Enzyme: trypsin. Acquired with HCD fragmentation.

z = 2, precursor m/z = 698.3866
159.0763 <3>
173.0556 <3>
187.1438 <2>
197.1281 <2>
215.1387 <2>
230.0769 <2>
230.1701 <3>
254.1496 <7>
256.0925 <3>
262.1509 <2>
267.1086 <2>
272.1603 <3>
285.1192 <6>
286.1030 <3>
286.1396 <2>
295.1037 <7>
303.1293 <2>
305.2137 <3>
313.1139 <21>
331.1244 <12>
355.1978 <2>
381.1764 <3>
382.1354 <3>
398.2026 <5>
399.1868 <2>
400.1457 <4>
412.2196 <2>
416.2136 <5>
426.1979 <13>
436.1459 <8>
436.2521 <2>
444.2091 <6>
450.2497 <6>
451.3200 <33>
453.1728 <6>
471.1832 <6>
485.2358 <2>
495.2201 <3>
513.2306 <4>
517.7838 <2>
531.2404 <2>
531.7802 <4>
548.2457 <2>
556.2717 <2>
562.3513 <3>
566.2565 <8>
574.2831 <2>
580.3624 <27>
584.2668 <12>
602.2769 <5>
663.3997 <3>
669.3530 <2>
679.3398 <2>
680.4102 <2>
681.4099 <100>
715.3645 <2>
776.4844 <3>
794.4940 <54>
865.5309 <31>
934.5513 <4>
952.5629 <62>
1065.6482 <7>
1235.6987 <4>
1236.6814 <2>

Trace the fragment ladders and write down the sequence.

At charge 2+, a precursor m/z of 698.3866 gives a neutral mass of 1394.759 Da.

With water plus a proton (19.018) as the starting point, the y ladder from the C-terminus reads:
y1 451.3200: +432.3022 = K(+304.21)
y2 580.3624: +129.0424 = E
y3 681.4099: +101.0475 = T
y4 794.4940: +113.0841 = L/I
y5 865.5309: +71.0369 = A
y6 952.5629: +87.0320 = S
y7 1065.6482: +113.0853 = L/I
From the final y ion to the full peptide (MH+): 330.12 = residues not identified by this step

b ions: N-terminus first, starting mass one proton (1.007):
b2 173.0556: +172.0483 = a mass that would fit D + G
b3 230.0769: +57.0213 = G
b4 331.1244: +101.0475 = T
b5 444.2091: +113.0847 = L/I
b6 531.2404: +87.0313 = S
b7 602.2769: +71.0365 = A
b8 715.3645: +113.0876 = L/I
Gap between the last b ion and the whole peptide (MH+, less water): 662.39 = residues not identified by this step

Putting the steps together: [172.0483]GTLSALTEK(tmtpro). This is not a full sequence. I and L are not distinguished.

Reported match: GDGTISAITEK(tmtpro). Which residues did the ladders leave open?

- GD: calculated 172.048, observed 172.0483
Whole peptide: calculated 1394.758 Da, measured 1394.759.

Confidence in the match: 99%
Labelled peaks: [(451.3200, "y1"), (580.3624, "y2"), (681.4099, "y3"), (794.4940, "y4"), (865.5309, "y5"), (952.5629, "y6"), (1065.6482, "y7"), (173.0556, "b2"), (230.0769, "b3"), (331.1244, "b4"), (444.2091, "b5"), (531.2404, "b6"), (602.2769, "b7"), (715.3645, "b8"), (562.3513, "y2-H2O"), (663.3997, "y3-H2O"), (776.4844, "y4-H2O"), (934.5513, "y6-H2O"), (313.1139, "b4-H2O"), (426.1979, "b5-H2O"), (513.2306, "b6-H2O"), (584.2668, "b7-H2O"), (303.1293, "a4"), (416.2136, "a5"), (574.2831, "a7"), (159.0763, "internal-GT"), (187.1438, "internal-TI-CO"), (197.1281, "internal-TI-H2O"), (215.1387, "internal-TI"), (254.1496, "internal-GTI-H2O"), (272.1603, "internal-GTI"), (305.2137, "cleaved tag")]